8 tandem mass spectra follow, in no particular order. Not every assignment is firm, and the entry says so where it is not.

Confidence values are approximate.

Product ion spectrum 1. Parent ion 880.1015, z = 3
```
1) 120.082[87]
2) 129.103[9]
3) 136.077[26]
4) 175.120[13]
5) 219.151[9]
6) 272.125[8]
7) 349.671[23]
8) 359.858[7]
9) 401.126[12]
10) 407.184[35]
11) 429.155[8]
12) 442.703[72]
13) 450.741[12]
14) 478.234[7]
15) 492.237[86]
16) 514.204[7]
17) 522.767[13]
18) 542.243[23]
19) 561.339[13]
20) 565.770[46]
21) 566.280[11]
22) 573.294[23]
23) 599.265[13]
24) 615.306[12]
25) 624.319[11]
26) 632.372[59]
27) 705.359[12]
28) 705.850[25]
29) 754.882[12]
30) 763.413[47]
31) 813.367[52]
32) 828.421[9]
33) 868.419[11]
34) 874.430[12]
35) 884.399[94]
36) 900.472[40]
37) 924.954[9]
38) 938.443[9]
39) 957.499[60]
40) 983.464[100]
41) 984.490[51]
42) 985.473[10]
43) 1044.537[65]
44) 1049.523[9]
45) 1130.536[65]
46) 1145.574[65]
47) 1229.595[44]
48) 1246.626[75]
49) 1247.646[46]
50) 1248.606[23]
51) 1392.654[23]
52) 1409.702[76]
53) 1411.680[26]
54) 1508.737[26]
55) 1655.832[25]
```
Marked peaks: {"b10": 983.464, "b9": 884.399, "immonium F": 120.082, "y13": 1409.702, "y12": 1246.626, "b11": 1130.536, "y11": 1145.574, "y10": 1044.537, "y9": 957.499, "y6": 632.372, "b8": 813.367, "y7": 763.413, "b12": 1229.595, "y8": 900.472, "immonium Y": 136.077, "y14": 1508.737, "y15": 1655.832, "b13": 1392.654, "b5-H2O": 542.243, "y11²⁺": 573.294, "b6-H2O": 599.265, "y10²⁺": 522.767, "y1": 175.120, "y5": 561.339, "y14²⁺": 754.882, "parent-NH3³⁺": 874.430, "y13²⁺": 705.359, "y8²⁺": 450.741, "y12-NH3²⁺": 615.306, "y15²⁺": 828.421, "b18²⁺": 938.443, "b4-H2O": 429.155}
Peptide: M(+15.99)ANNLGVD(-18.01)AVFVYTTSGHMASLVSR
Probability: 40%
Other possibilities: other (60%)

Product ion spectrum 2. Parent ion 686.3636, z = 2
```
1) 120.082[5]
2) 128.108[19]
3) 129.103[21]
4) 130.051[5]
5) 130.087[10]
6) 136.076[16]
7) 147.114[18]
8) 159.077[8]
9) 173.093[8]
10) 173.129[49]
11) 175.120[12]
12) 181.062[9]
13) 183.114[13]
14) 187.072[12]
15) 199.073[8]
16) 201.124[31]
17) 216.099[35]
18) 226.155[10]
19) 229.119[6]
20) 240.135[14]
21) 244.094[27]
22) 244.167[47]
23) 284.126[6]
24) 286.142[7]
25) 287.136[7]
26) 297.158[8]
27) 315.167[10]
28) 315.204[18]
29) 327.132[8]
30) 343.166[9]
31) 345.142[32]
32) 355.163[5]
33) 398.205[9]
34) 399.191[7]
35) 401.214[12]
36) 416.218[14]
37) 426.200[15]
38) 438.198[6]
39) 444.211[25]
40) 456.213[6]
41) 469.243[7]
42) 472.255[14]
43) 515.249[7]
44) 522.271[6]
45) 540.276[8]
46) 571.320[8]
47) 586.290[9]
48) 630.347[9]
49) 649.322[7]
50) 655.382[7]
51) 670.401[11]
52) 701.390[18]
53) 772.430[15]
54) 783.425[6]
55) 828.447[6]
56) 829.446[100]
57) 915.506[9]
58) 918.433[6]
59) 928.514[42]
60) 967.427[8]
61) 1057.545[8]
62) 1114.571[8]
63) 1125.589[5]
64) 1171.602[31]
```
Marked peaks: {"y9": 829.446, "a2": 173.129, "y2": 244.167, "y10": 928.514, "int. TGG": 216.099, "int. TGGE": 345.142, "b2": 201.124, "y13": 1171.602, "int. GGE": 244.094, "b5": 444.211, "y1-H2O": 129.103, "y3": 315.204, "y1": 147.114, "y7": 701.390, "y8": 772.430, "b5-H2O": 426.200, "b3-H2O": 240.135, "a5": 416.218, "b2-H2O": 183.114, "int. GE": 187.072, "b4": 315.167, "y2-H2O": 226.155, "y1-NH3": 130.087, "y6": 630.347, "int. TG": 159.077, "y12": 1114.571, "b4-H2O": 297.158, "y11": 1057.545, "int. GEV": 286.142, "int. EV": 229.119}
Peptide: VTGGEVGAAS(+27.99)SLAPK
Probability: 45%
Other possibilities: VTGGEVGAASS(+27.99)LAPK (45%)
The peaks do not settle the modification site.

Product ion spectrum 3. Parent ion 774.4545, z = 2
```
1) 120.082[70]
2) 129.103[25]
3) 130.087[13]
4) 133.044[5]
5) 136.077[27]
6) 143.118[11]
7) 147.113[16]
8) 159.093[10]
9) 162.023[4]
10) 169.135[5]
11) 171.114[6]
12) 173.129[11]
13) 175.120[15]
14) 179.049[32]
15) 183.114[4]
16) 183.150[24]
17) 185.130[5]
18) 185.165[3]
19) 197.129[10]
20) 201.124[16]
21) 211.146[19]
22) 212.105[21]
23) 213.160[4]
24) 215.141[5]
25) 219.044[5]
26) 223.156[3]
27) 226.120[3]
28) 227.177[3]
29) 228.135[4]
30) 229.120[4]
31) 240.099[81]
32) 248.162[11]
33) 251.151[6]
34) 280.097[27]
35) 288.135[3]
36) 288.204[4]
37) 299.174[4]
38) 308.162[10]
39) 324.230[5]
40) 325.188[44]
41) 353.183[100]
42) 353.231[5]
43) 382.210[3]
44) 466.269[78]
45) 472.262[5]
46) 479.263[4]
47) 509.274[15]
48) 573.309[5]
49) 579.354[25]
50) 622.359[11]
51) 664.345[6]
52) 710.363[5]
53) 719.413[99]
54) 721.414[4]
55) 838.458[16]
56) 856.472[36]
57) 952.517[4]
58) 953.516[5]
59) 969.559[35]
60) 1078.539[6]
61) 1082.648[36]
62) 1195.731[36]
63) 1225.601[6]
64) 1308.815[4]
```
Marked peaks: {"b3": 353.183, "y7": 719.413, "b2": 240.099, "b4": 466.269, "immonium F": 120.082, "a3": 325.188, "y10": 1082.648, "y8": 856.472, "y11": 1195.731, "y9": 969.559, "b5": 579.354, "y1-H2O": 129.103, "int. PI-CO": 183.150, "a2": 212.105, "int. PI": 211.146, "y8-H2O": 838.458, "y1": 147.113, "y5": 509.274, "y1-NH3": 130.087, "int. LG-CO": 143.118, "y6": 622.359, "y2": 248.162, "int. LG": 171.114, "int. LH": 251.151, "int. PIL": 324.230, "int. PLGGFT": 573.309, "int. PLGGF": 472.262, "int. LGG": 228.135, "y12": 1308.815, "int. LH-CO": 223.156, "int. IL": 227.177}
Peptide: (+27.99)-NPILLLHPLGGFTK
Probability: 90%
Modifications: formylation on the N-terminus
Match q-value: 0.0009
Stretches of unproven order: N1-P2, G10-F12

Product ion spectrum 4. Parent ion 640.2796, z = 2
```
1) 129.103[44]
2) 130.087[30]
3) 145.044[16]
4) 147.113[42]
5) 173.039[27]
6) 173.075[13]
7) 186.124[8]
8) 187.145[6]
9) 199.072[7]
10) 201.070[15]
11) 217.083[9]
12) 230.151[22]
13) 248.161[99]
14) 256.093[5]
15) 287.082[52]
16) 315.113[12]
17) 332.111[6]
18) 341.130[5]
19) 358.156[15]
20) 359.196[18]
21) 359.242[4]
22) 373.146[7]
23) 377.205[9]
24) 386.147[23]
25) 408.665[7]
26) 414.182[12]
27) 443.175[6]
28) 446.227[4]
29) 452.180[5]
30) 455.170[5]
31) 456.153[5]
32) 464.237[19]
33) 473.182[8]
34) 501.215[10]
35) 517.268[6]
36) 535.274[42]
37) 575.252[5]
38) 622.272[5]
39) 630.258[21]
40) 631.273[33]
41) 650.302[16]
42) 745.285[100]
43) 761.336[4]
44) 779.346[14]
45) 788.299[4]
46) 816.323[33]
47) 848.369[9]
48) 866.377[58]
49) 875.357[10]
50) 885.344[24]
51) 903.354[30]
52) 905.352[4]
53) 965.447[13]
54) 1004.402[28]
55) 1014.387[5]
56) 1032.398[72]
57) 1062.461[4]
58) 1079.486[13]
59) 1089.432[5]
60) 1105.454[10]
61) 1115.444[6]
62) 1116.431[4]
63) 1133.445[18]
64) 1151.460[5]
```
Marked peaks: nothing assigned
Peptide: unassigned

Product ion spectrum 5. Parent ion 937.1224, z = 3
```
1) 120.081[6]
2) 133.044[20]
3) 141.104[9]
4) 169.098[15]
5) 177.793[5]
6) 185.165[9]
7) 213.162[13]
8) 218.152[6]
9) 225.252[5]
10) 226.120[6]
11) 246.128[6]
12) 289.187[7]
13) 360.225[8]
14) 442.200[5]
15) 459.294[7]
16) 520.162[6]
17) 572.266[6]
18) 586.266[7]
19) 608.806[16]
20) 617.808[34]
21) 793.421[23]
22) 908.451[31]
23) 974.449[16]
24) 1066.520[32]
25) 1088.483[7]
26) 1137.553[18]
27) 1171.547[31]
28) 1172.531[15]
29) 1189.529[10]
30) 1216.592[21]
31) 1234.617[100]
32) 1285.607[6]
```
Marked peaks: {"y13": 1234.617, "y13²⁺": 617.808, "y11": 1066.520, "y9": 908.451, "y8": 793.421, "y13-H2O": 1216.592, "immonium C(cam)": 133.044, "y12": 1137.553, "y13-H2O²⁺": 608.806, "b8": 974.449, "int. PA": 169.098, "b2": 213.162, "b11": 1189.529, "int. PA-CO": 141.104, "a2": 185.165, "y4": 360.225, "b10": 1088.483, "y3": 289.187, "y5": 459.294, "int. PAG": 226.120, "b12-NH3": 1285.607, "y2": 218.152, "int. C(+57.02)C(+57.02)AQ": 520.162}
Peptide: LVIC(+57.02)C(+57.02)AQEGGTLC(+57.02)LPAGTN(+0.98)GNYVAAAK
Probability: 98%
Modifications: carbamidomethylation on C4, carbamidomethylation on C5, carbamidomethylation on C13 and deamidation on N19
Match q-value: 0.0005
Stretches of unproven order: L1-V2, I3-E8, L12-L14, G17-T18, G20-Y22, A26-K27

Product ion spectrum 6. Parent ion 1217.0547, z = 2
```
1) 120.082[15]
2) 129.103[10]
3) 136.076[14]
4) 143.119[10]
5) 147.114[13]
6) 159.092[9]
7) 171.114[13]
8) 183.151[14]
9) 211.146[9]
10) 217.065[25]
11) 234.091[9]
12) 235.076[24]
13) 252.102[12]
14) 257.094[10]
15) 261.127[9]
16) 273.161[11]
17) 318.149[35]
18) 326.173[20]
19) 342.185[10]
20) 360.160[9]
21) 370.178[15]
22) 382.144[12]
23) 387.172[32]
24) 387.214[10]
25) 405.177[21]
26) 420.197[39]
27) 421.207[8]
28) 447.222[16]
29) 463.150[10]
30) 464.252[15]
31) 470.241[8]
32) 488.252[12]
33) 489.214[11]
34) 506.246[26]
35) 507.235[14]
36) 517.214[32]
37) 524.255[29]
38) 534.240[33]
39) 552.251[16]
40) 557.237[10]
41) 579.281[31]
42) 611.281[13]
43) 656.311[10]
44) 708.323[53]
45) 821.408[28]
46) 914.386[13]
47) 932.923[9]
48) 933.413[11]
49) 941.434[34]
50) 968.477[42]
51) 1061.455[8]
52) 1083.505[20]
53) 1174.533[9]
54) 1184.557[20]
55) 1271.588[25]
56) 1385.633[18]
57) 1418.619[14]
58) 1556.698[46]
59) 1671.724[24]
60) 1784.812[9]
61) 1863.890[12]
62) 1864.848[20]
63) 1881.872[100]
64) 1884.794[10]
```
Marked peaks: {"y16": 1881.872, "y5": 708.323, "y13": 1556.698, "y7": 968.477, "b3": 318.149, "y16²⁺": 941.434, "b5-H2O": 534.240, "b4-H2O": 387.172, "y4": 579.281, "a5": 524.255, "y6": 821.408, "y10": 1271.588, "int. M(+15.99)S-H2O": 217.065, "y14": 1671.724, "int. M(+15.99)S": 235.076, "int. PLD": 326.173, "y9": 1184.557, "y8": 1083.505, "y16-NH3": 1864.848, "y11": 1385.633, "b5": 552.251, "y3-NH3": 447.222, "y3": 464.252, "immonium F": 120.082, "int. PL-CO": 183.151, "y1": 147.114, "int. PLDGNN": 611.281, "b2": 171.114, "b5-CH4SO": 488.252, "int. M(+15.99)SF": 382.144, "a2": 143.119, "y1-H2O": 129.103, "int. EDW(+31.99)": 463.150, "immonium W": 159.092, "int. LM(+15.99)": 261.127, "y16-NH3²⁺": 932.923, "y15": 1784.812, "int. PL": 211.146}
Peptide: GLM(+15.99)SFPLDGNNSTDFIEDW(+31.99)VK
Probability: 90%
Modifications: oxidation on M3 and dioxidation on W19
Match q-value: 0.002
Stretches of unproven order: G1-L2, S4-F5, G9-N10, W19-V20

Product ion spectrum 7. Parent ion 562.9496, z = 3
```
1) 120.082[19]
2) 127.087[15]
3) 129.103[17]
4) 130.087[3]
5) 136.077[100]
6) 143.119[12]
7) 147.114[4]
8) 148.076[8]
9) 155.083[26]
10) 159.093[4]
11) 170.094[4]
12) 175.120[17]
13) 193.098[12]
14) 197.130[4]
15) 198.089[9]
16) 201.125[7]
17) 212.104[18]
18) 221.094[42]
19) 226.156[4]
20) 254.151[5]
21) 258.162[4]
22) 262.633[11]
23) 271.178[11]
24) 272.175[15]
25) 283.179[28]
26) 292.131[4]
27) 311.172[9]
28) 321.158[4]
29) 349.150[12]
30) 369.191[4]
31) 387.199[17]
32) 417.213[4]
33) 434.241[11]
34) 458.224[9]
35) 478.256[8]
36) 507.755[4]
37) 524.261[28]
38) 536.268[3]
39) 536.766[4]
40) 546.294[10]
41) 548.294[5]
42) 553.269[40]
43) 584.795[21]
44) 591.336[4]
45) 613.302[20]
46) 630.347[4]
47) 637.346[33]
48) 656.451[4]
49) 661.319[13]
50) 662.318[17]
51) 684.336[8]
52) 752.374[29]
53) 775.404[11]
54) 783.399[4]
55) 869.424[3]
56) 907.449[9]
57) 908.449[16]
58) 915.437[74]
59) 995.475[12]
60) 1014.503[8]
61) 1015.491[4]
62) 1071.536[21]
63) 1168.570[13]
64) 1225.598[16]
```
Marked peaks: {"immonium Y": 136.077, "y7": 915.437, "b2": 221.094, "y5": 637.346, "y6": 752.374, "y4": 524.261, "int. GP": 155.083, "y10²⁺": 584.795, "y9": 1071.536, "y11²⁺": 613.302, "int. GPG": 212.104, "y1": 175.120, "y3": 387.199, "y11": 1225.598, "y2": 272.175, "int. GP-CO": 127.087, "y10": 1168.570, "b4": 349.150, "a2": 193.098, "y4²⁺": 262.633, "y7²⁺": 458.224, "int. GPGV": 311.172, "y8": 1014.503, "int. PGV": 254.151, "int. PGVY": 417.213, "a4": 321.158, "y3-H2O": 369.191, "b3": 292.131, "y9²⁺ M+1": 536.766, "y8²⁺": 507.755, "y9²⁺": 536.268}
Peptide: YGAGIGPGVYDIHS(+27.99)PR
Probability: 90%
Modifications: formylation on S14
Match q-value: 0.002
Stretches of unproven order: Y1-G2

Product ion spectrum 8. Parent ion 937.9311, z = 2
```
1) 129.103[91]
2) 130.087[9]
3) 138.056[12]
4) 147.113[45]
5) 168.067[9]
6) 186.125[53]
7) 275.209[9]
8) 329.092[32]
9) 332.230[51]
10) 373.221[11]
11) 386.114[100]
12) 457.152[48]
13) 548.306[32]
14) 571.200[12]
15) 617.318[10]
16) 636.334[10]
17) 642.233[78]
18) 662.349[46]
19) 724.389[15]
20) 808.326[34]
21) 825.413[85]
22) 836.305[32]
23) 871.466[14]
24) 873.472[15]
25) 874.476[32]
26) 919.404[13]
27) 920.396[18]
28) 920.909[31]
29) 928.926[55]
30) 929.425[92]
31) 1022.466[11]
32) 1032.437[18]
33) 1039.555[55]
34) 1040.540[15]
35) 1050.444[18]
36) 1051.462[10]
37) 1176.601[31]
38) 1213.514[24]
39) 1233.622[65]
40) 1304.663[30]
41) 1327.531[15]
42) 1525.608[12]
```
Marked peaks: {"b4": 386.114, "parent-NH3²⁺": 929.425, "y1-H2O": 129.103, "y7": 825.413, "b7": 642.233, "y11": 1233.622, "y9": 1039.555, "parent-H2O²⁺": 928.926, "int. GK": 186.125, "y3": 332.230, "b5": 457.152, "y6": 662.349, "y1": 147.113, "y5": 548.306, "b9": 836.305, "b3": 329.092, "y10": 1176.601, "y12": 1304.663, "b12": 1213.514, "b11": 1050.444, "b11-H2O": 1032.437, "b6": 571.200, "b15-H2O": 1525.608, "y11²⁺": 617.318, "y2": 275.209, "y1-NH3": 130.087}
Peptide: C(+57.02)Q(-17.03)GGANAGHTIYNSEGKK
Probability: 70%
Other possibilities: other (30%)

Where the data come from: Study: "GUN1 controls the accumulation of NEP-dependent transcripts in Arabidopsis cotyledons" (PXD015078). Material from Arabidopsis thaliana was analysed. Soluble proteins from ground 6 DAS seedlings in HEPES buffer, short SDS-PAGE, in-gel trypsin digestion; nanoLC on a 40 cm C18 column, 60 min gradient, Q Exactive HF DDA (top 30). The proteins were cleaved with trypsin.